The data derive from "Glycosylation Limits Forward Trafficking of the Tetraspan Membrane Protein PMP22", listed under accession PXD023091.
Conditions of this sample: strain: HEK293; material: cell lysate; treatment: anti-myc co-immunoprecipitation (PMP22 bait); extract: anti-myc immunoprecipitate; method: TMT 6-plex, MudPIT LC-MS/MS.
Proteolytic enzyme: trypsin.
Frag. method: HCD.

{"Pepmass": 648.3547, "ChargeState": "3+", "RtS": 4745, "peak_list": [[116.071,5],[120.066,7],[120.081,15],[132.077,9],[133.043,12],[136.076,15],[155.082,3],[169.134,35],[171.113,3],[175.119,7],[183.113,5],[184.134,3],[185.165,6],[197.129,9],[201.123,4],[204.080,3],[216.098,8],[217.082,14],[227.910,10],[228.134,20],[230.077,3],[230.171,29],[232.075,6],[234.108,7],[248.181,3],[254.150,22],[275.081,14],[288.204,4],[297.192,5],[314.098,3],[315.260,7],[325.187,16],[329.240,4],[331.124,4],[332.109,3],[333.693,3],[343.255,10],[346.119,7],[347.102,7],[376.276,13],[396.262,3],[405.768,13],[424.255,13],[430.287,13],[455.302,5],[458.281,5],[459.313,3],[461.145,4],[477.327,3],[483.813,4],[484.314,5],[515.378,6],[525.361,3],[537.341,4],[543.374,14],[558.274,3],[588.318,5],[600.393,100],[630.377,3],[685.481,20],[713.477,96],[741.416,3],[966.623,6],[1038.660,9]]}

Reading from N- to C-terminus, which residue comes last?
Threonine (T)

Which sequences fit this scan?
* (tmt)-ISLGLPVGAVINC(cam)ADNT | high

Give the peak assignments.
b4 = 600.393, b5 = 713.477, int. PV-CO = 169.134, intact tag = 230.171, int. PVG = 254.150, a5 = 685.481, int. IN = 228.134, int. PVGA = 325.187, int. NC(cam) = 275.081, b3 = 543.374, y2-NH3 = 217.082, b2 = 430.287, int. PVGAV = 424.255, immonium C(cam) = 133.043, b1 = 343.255, int. PV = 197.129, y2-H2O = 216.098, int. NC(cam)A = 346.119, int. C(cam)AD = 347.102, y1 = 120.066, a1 = 315.260, y2 = 234.108, b8 = 966.623, a3 = 515.378, int. C(cam)A = 232.075, int. SL-H2O = 183.113, int. SL = 201.123, int. NC(cam)AD = 461.145, y3-H2O = 331.124, int. PVGAVI = 537.341, int. C(cam)A-CO = 204.080, int. DN = 230.077, y3-NH3 = 332.109, b3-H2O = 525.361, int. LG = 171.113

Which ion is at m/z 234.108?
m/z 234.108 corresponds to y2, i.e. the last 2 residues (NT), charge 1+.

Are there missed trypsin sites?
No.